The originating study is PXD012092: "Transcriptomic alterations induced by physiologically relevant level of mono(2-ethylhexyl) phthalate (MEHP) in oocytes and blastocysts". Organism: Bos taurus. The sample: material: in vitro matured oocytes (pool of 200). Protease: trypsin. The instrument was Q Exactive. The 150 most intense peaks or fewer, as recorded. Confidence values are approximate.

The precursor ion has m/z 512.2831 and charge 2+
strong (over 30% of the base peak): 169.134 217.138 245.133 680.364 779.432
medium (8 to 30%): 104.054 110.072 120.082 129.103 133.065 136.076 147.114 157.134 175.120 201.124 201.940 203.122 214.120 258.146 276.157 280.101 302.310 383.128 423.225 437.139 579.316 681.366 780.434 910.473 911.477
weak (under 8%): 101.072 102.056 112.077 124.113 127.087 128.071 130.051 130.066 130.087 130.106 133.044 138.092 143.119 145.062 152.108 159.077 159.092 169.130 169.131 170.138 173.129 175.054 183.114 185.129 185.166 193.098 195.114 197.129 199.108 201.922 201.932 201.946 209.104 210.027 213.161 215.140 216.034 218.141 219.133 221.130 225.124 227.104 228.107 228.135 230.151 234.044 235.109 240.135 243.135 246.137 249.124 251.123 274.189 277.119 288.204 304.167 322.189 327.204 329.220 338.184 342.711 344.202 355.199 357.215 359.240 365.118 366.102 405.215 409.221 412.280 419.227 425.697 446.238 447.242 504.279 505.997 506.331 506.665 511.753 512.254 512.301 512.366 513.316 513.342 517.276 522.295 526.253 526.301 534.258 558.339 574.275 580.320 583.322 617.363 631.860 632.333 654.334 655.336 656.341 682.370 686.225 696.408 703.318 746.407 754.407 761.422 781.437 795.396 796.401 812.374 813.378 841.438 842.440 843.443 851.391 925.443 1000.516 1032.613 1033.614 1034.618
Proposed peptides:
#1 LMVTGVFEK 99%
Chemical formula: C47H78N10O13S; Bond coverage: 8 of 8; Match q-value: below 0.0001
Peak identities: a2 217.138; y7 779.432; y6 680.364; b2 245.133; y1-H2O 129.103; y8 910.473; y3 423.225; y7 13C 780.434; y5 579.316; immonium F 120.082; y2-H2O 258.146; y6 13C 681.366; y1 147.114; y2 276.157; int. VT 201.124; immonium M 104.054; y8 13C 911.477; int. VT-CO 173.129; a2 13C 218.141; y4-H2O 504.279; y3-H2O 405.215; int. FE 277.119; y7 13C2 781.437; y1-NH3 130.087; immonium E 102.056; int. FE-CO 249.124; y4 522.295; int. VT-H2O 183.114; int. VTGV 357.215; y7-H2O 761.422; y5 13C 580.320; y6 13C2 682.370; b3 344.202; int. GVF 304.167; b2 13C 246.137; int. TG 159.077